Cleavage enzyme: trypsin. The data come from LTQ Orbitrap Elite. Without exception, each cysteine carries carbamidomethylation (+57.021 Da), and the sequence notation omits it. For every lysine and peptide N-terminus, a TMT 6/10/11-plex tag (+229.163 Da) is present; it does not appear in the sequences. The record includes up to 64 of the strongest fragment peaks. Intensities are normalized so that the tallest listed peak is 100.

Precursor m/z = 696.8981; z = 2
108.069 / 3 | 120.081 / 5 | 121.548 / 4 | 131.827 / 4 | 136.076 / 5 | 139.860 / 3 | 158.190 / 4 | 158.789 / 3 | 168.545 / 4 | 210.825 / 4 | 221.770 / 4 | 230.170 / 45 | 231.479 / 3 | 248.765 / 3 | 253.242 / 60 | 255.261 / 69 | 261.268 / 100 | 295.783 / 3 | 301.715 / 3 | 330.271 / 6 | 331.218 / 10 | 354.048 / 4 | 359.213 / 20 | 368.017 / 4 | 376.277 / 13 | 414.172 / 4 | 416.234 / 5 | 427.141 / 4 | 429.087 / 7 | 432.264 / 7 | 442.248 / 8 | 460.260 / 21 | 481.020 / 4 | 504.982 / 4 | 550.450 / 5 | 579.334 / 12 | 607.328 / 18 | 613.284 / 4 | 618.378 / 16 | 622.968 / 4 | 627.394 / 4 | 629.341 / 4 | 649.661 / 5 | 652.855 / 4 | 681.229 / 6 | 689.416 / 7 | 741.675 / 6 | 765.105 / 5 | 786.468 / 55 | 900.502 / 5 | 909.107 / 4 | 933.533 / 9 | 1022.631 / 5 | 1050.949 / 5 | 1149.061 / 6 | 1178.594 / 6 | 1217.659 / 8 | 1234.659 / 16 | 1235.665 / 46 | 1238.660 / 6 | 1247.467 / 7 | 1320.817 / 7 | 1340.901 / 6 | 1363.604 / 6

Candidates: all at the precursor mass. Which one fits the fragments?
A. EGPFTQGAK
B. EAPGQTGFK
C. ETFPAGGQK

The answer is ETFPAGGQK, option C.

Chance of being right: 99%
Ion assignments: 120.081 (Imm-F), 230.170 (intact tag), 331.218 (a1), 359.213 (b1), 376.277 (y1), 432.264 (a2), 442.248 (b2-H2O), 460.260 (b2), 579.334 (a3), 607.328 (b3), 618.378 (y4), 689.416 (y5), 786.468 (y6), 933.533 (y7)